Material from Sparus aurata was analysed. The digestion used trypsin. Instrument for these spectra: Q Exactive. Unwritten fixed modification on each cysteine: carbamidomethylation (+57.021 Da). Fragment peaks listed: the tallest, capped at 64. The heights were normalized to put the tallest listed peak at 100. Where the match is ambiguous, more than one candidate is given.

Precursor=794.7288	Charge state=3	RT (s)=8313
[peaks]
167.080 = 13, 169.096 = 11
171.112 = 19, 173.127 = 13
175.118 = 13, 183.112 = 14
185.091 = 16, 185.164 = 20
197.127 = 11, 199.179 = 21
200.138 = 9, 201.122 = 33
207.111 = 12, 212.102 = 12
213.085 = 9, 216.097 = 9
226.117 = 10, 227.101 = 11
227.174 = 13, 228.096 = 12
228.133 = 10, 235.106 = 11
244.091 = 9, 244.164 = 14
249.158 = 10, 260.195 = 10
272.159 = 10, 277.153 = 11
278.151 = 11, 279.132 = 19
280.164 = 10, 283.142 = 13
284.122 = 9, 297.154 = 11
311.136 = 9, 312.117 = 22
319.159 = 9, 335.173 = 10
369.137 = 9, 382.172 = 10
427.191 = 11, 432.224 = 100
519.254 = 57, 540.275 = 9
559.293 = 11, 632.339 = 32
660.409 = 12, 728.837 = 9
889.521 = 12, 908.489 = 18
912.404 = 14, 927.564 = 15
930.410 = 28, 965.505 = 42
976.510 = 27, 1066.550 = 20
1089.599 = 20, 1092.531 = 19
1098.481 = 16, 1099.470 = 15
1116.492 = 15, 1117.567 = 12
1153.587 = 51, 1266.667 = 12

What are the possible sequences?
ISANTAGGEEWISTGLYLSPGMK
Reliability: 99%

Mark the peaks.
int. SP-H2O	167.080
int. GL	171.112
a2	173.127
b2-H2O	183.112
int. SP	185.091
b2	201.122
int. NT	216.097
int. GGE	244.091
a3	244.164
int. LY-CO	249.158
b3	272.159
int. LY	277.153
y2	278.151
y3	335.173
y4	432.224
y5	519.254
b6-H2O	540.275
y6	632.339
y8	908.489
b10-H2O	912.404
b10	930.410
y9	965.505
y10	1066.550
b11-H2O	1098.481
b11-NH3	1099.470
b11	1116.492
y11	1153.587
y12	1266.667

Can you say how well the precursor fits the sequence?
A theoretical m/z of 794.7264 puts the error at +3.0 ppm.

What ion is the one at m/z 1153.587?
It is y11 at m/z 1153.587: the last 11 residues (STGLYLSPGMK), charge 1+.

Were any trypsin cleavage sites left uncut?
Missed sites: 0.

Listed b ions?
b2, b3, b10 and b11.